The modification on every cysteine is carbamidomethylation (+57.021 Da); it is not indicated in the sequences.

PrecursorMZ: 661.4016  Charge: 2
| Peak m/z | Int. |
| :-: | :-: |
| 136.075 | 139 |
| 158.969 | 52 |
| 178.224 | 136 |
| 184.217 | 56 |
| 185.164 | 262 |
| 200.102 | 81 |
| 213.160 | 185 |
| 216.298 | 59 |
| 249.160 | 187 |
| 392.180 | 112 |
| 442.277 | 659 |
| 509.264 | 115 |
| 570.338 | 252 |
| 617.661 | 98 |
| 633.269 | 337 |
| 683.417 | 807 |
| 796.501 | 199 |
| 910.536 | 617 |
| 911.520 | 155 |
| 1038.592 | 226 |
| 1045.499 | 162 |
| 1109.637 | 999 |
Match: IVAQNILQPGLR, 99%
Modifications: none
Monoisotopic mass: 1320.7878 Da
Mass error: +0.7 ppm
Bond coverage: 7 of 11
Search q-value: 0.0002
Species: Drosophila melanogaster
Order not shown by the fragments: I1-V2, P9-R12
Peak identities: 185.164: a2, 200.102: int AQ, 213.160: b2, 442.277: y4, 509.264: b5-17, 570.338: y5, 683.417: y6, 796.501: y7, 910.536: y8, 1038.592: y9, 1109.637: y10

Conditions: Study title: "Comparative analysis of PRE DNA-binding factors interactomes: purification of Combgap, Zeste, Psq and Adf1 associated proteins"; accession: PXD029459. Sample origin: Drosophila melanogaster. Experimental condition: strain: S2 cells; material: nuclear extract; extract: immunoprecipitation eluate. The digest was prepared with trypsin. Analysis was carried out on Orbitrap Fusion Lumos.